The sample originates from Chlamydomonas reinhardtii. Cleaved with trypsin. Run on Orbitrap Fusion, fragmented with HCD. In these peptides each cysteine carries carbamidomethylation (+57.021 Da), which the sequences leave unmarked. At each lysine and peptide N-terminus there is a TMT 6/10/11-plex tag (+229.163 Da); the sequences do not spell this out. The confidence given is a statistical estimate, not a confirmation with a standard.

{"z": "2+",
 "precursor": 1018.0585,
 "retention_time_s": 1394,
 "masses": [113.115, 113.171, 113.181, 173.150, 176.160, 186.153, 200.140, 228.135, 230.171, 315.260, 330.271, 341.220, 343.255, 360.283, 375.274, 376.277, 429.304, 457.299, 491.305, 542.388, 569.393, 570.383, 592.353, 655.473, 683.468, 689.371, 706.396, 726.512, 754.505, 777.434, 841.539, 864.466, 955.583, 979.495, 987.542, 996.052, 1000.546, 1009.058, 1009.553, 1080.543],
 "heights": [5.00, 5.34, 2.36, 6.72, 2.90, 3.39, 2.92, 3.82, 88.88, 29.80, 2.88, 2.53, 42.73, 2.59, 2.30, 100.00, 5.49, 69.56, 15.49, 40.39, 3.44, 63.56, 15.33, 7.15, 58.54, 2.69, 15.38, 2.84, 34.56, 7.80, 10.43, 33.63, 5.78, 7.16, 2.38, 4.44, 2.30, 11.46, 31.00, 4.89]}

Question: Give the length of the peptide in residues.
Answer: Residues: 15.

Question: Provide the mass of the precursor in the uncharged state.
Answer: By the relation M = (m/z − 1.00728) × 2, M is 2034.102 Da.

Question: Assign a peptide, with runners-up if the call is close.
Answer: INILASNTDSANTDK (prob. 0.99)

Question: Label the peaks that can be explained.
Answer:
ion	m/z
y1+	376.277
y2+	491.305
y3+	592.353
y4+	706.396
y5+	777.434
y6+	864.466
y7+	979.495
y8+	1080.543
b1+	343.255
b2+	457.299
b3+	570.383
b4+	683.468
b5+	754.505
b6+	841.539
b7+	955.583
y4-NH3+	689.371
a1+	315.260
a2+	429.304
a3+	542.388
a4+	655.473
a5+	726.512
p-H2O++	1009.058
p-NH3++	1009.553
int NI-CO	200.140
int NI	228.135
int NIL	341.220
cleaved tag	230.171

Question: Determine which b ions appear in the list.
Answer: b1, b2, b3, b4, b5, b6 and b7.

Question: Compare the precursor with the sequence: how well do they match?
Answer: We calculate m/z 1018.0572, so the error is +1.3 ppm.

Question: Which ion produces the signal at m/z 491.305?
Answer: The m/z 491.305 peak is y2+, meaning the last 2 residues (DK), charge 1+.